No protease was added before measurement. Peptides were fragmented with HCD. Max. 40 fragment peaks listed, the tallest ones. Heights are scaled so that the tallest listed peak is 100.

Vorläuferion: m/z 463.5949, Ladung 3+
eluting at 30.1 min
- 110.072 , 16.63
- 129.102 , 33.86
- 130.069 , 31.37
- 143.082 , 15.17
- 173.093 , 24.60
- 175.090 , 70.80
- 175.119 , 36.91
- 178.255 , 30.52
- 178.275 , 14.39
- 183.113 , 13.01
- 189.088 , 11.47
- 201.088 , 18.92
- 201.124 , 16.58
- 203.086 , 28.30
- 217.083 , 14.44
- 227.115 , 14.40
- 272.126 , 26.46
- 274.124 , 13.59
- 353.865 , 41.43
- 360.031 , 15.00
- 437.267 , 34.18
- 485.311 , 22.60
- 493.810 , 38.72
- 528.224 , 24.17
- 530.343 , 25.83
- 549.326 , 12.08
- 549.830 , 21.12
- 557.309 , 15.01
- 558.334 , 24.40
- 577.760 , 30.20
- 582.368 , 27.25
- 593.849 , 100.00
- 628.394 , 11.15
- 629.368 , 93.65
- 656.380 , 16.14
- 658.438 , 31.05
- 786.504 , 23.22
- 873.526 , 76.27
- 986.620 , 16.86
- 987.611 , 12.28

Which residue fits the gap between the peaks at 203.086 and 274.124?
The peaks are 71.038 apart, matching alanine (A) with residue mass 71.037.

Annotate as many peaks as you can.
* 175.12 = y1 +R
* 530.34 = y4 +NIK
* 658.44 = y5 +K
* 786.50 = y6 +Q
* 873.53 = y7 +S
* 437.27 = y7^2
* 986.62 = y8 +I
* 493.81 = y8^2
* 558.33 = y9^2 +E
* 593.85 = y10^2 +A
* 629.37 = y11^2 +A
* 203.09 = b2 +MA
* 274.12 = b3 +A
* 549.33 = y9-H2O^2
* 175.09 = a2
* 143.08 = internal AA
* 173.09 = internal AE-CO
* 183.11 = internal IS-H2O
* 201.09 = internal AE
* 201.12 = internal IS
* 272.13 = internal AAE

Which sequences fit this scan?
MAAEISQKNIKR (99%)

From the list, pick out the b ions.
b2 and b3.

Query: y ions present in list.
y1, y4, y5, y6, y7, y8, y9, y10 and y11.

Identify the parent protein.
Vacuolar protein sorting-associated protein 41 homolog (VPS41, P49754), residues 380 to 391.

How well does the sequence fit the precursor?
The deviation from the calculated m/z of 463.5941 is +1.7 ppm.